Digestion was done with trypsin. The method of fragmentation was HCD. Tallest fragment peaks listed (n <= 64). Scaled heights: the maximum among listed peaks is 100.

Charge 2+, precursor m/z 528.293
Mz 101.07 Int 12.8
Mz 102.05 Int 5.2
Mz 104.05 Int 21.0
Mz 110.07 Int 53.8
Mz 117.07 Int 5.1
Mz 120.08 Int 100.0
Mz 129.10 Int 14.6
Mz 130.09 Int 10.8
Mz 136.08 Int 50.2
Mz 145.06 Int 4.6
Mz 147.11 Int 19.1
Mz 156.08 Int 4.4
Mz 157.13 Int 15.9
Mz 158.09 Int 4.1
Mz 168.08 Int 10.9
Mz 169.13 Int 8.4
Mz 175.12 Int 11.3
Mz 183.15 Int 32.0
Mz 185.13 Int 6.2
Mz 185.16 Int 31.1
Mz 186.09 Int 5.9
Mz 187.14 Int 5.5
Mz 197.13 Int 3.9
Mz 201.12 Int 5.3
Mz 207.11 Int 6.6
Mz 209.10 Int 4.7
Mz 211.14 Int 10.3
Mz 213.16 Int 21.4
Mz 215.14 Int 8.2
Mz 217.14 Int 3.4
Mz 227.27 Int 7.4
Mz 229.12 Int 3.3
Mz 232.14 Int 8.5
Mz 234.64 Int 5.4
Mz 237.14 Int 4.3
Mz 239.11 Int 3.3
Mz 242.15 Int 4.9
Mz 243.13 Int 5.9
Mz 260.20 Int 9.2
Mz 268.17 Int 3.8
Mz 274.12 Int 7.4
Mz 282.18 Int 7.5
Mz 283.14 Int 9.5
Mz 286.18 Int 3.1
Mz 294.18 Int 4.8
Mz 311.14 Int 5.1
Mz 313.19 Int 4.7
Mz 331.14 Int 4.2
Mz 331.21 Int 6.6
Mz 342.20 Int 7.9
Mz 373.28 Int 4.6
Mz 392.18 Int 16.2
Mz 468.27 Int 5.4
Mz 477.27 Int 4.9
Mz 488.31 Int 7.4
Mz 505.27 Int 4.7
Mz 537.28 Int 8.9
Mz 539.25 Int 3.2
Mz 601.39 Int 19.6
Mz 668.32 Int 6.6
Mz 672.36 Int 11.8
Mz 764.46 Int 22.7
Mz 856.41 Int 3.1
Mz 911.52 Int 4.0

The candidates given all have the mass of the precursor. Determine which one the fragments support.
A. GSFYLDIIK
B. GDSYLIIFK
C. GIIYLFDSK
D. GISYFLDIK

Best fit: A
Ion types: b and y; matched: 8 for A, 2 for B, 1 for C and 3 for D.

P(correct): 99%
Ion assignments: {"120.08": "F immonium", "136.08": "Y immonium", "764.46": "y6", "601.39": "y5", "147.11": "y1", "392.18": "int(YLD)", "129.10": "y1-H2O", "130.09": "y1-NH3", "260.20": "y2", "342.20": "int(LDI)", "274.12": "b3-H2O", "488.31": "y4", "117.07": "a2", "505.27": "int(YLDI)", "145.06": "b2", "373.28": "y3", "911.52": "y7", "539.25": "int(FYLD)"}